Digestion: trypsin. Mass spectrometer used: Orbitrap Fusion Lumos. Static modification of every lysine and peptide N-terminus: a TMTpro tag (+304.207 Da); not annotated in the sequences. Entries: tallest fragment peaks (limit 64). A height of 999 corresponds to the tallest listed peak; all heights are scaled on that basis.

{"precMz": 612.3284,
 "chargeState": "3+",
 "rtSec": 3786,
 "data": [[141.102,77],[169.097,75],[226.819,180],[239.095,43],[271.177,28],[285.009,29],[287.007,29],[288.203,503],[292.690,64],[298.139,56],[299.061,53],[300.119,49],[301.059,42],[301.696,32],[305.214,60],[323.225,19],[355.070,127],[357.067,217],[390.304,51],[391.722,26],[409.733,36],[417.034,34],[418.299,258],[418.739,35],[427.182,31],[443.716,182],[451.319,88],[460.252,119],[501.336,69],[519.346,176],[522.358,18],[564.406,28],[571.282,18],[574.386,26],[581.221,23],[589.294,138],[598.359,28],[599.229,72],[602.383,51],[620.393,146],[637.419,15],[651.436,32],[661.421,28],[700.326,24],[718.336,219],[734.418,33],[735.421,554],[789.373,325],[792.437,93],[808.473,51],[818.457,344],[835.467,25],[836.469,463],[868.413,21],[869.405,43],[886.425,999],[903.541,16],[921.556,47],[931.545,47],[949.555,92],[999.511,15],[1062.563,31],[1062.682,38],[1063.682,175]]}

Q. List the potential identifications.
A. LTTDTLPAEEGDLR, probability 99%

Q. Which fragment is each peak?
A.
mz,ion
141.102,int PA-CO
169.097,int PA
271.177,y2-NH3
288.203,y2
298.139,int PAE
305.214,tag ion
390.304,a1
418.299,b1
427.182,int PAEE
443.716,y8++
460.252,y4
501.336,b2-H2O
519.346,b2
571.282,y5-H2O
589.294,y5
599.229,int PAEEGD
602.383,b3-H2O
620.393,b3
700.326,y6-H2O
718.336,y6
735.421,b4
789.373,y7
808.473,a5
818.457,b5-H2O
836.469,b5
868.413,y8-H2O
869.405,y8-NH3
886.425,y8
921.556,a6
931.545,b6-H2O
949.555,b6
999.511,y9

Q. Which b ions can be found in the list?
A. b1, b2, b3, b4, b5 and b6.